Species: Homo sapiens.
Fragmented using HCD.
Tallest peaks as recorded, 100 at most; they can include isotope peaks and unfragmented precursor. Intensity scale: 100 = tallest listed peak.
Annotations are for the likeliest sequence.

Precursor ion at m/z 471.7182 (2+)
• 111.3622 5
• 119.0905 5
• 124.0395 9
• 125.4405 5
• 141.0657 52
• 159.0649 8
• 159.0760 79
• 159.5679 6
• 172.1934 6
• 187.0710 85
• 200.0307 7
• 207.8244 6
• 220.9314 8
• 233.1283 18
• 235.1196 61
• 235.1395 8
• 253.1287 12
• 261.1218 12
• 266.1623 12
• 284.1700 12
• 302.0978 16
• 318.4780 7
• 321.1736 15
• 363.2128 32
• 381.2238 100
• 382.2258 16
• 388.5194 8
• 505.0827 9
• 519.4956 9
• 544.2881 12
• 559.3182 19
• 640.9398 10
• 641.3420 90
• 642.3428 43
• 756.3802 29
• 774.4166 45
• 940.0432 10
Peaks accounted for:
381.2238	y3+
641.3420	y5+
187.0710	b2+
159.0760	a2+
235.1196	internal PH
642.3428	y5+ M+1
363.2128	y3-H2O+
233.1283	internal PY-CO
302.0978	b3+
382.2258	y3+ M+1
321.1736	y5++
266.1623	y2-H2O+
261.1218	internal PY
284.1700	y2+
544.2881	y4+
Candidate sequences: {"GEDPYPHK": 0.99}
Monoisotopic mass: 941.4243 Da; Mass error: -2.6 ppm; Matched intensity: 68%; Bonds covered: 5 of 7; Source protein: Lysine--tRNA ligase (KARS1, Q15046); Residues: 91-98; Taxon: Homo sapiens; Measured neutral mass: 941.422 Da